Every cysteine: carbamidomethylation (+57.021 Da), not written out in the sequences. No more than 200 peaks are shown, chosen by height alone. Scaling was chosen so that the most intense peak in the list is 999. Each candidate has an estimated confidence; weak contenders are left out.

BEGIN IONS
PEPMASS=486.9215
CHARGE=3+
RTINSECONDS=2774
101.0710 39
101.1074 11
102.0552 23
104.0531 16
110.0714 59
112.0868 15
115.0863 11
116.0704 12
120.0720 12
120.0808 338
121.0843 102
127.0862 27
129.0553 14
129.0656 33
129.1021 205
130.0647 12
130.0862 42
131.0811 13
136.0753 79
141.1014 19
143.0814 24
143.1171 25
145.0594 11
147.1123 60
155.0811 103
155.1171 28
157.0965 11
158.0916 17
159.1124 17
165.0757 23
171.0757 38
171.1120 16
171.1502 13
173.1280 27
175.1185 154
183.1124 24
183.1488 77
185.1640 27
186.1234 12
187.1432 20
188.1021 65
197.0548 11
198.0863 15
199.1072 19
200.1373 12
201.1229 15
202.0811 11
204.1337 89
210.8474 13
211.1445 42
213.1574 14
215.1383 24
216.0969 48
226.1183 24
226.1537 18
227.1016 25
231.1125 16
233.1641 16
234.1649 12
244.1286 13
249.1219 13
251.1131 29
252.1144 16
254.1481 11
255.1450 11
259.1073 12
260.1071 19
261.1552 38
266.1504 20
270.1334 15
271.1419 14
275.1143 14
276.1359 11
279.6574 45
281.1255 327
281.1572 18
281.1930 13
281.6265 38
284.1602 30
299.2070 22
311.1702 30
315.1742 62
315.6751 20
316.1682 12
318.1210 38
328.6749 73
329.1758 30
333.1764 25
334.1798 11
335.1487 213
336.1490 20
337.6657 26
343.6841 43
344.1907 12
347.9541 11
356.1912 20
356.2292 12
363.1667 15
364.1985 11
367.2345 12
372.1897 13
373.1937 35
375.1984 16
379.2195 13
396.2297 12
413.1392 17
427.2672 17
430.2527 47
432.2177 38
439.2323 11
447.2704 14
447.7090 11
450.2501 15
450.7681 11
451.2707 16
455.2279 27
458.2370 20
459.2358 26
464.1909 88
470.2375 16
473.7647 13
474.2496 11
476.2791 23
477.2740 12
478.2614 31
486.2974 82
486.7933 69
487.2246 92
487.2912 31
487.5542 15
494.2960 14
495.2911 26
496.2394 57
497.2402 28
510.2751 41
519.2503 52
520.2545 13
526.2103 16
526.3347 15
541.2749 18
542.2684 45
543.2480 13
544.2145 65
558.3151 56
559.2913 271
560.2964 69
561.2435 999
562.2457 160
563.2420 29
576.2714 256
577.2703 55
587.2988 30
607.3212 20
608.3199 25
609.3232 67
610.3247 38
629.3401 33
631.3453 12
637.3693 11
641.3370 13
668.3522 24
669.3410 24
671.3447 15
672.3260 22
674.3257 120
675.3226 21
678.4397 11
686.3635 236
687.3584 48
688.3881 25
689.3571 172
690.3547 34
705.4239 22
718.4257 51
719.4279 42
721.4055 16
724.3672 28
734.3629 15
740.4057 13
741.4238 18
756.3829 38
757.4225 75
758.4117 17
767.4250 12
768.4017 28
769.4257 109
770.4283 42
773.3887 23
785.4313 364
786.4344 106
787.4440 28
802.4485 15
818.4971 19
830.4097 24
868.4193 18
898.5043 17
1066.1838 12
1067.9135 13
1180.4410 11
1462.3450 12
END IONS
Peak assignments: 101.0710 [immonium Q], 101.1074 [a1], 102.0552 [immonium E], 104.0531 [immonium M], 112.0868 [immonium R-NH3], 129.0656 [int AG], 129.1021 [int GV-CO], 141.1014 [b3-H2O^2+], 143.1171 [int AV-CO], 157.0965 [int GV], 158.0916 [y1-NH3], 171.1120 [int AV], 175.1185 [y1], 183.1124 [b2-NH3], 183.1488 [int IP-CO], 185.1640 [int VI-CO], 199.1072 [int PE-CO], 200.1373 [b2], 211.1445 [int IP], 213.1574 [int VI], 227.1016 [int PE], 260.1071 [int MQ], 271.1419 [b5-NH3^2+], 279.6574 [b5^2+], 281.1255 [y4^2+], 281.1930 [b3-H2O], 281.6265 [y4^2+ 13C], 299.2070 [b3], 315.1742 [b6^2+], 315.6751 [b6^2+ 13C], 318.1210 [y2-NH3], 335.1487 [y2], 336.1490 [y2 13C], 337.6657 [y5^2+], 343.6841 [b7^2+], 356.1912 [int QAGV], 367.2345 [int GVIP], 430.2527 [b4], 464.1909 [y3], 541.2749 [b5-NH3], 544.2145 [y4-NH3], 561.2435 [y4], 562.2457 [y4 13C], 629.3401 [b6], 668.3522 [b7-H2O], 669.3410 [b7-NH3], 674.3257 [y5], 686.3635 [b7], 767.4250 [b8-H2O], 768.4017 [b8-NH3], 773.3887 [y6], 785.4313 [b8], 786.4344 [b8 13C], 787.4440 [b8 13C2], 830.4097 [y7], 898.5043 [b9]
Best candidate: KAVMQAGVIPECR, probability 99%
Mods: only the fixed ones
Calculated monoisotopic mass: 1457.7483 Da
Error: -3.8 ppm
Cleavages seen: 11 of 12
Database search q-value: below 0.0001
Order not shown by the fragments: K1-A2

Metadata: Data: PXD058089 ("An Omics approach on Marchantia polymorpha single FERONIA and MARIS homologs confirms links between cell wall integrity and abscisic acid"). The sample derives from Marchantia polymorpha. Conditions of this sample: run type: fraction series; material: thallus with rhizoids; pooled conditions: Tak-1, Tak-2, Mpfer-1, Mpmri-1; extract: strong cation exchange fractionation; fraction: SCX fraction 8. Digest: trypsin. MS/MS on Q Exactive Plus, fragmentation by HCD.